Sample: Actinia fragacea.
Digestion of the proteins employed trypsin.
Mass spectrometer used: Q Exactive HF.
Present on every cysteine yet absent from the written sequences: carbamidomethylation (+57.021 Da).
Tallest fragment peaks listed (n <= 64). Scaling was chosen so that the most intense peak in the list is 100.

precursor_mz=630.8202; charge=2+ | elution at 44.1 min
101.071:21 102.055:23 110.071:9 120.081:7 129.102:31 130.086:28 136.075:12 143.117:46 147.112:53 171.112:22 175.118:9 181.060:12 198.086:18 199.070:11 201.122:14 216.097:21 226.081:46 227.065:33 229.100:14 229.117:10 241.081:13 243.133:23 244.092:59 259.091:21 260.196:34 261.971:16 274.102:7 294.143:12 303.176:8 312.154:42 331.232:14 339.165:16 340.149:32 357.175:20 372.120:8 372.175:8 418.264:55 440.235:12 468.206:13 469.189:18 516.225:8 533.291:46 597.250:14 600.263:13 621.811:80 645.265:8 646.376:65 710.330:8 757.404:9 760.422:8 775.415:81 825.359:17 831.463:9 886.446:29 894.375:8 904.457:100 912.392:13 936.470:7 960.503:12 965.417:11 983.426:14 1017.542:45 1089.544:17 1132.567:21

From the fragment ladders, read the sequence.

The uncharged mass of the precursor at m/z 630.8202 (2+) is 1259.626 Da.

y series, C-terminal residue first, counted from water plus a proton (19.018):
y1 147.112: +128.094 = K
y2 260.196: +113.084 = L/I
y3 331.232: +71.036 = A
y4 418.264: +87.032 = S
y5 533.291: +115.027 = D
y6 646.376: +113.085 = L/I
y7 775.415: +129.039 = E
y8 904.457: +129.042 = E
y9 1017.542: +113.085 = L/I
y10 1132.567: +115.025 = D
MH+ - last y ion: 128.07 = Q

Beginning at a proton (1.007), read the b ions from the N-terminus:
b2 244.092: +243.085 = tentatively D + Q, or E + N, or G + W, order unknown
b3 357.175: +113.083 = L/I

Spectrum assigned to QDIEELDSALK (calc. 1259.625 Da). Note that the steps do not separate L from I.

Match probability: 0.99
Peak annotations: 101.071 a1, 102.055 immonium E, 129.102 y1-H2O, 130.086 y1-NH3, 147.112 y1, 201.122 int(DI-CO), 216.097 a2, 226.081 b2-H2O, 227.065 b2-NH3, 229.117 int(DI), 241.081 int(EE-H2O), 243.133 int(IE), 244.092 b2, 259.091 int(EE), 260.196 y2, 274.102 int(DSA), 331.232 y3, 339.165 b3-H2O, 340.149 b3-NH3, 357.175 b3, 372.175 int(IEE), 418.264 y4, 468.206 b4-H2O, 469.189 b4-NH3, 533.291 y5, 597.250 b5-H2O, 621.811 parent-H2O++, 646.376 y6, 710.330 b6-H2O, 757.404 y7-H2O, 775.415 y7, 825.359 b7-H2O, 886.446 y8-H2O, 904.457 y8, 912.392 b8-H2O, 983.426 b9-H2O, 1017.542 y9, 1132.567 y10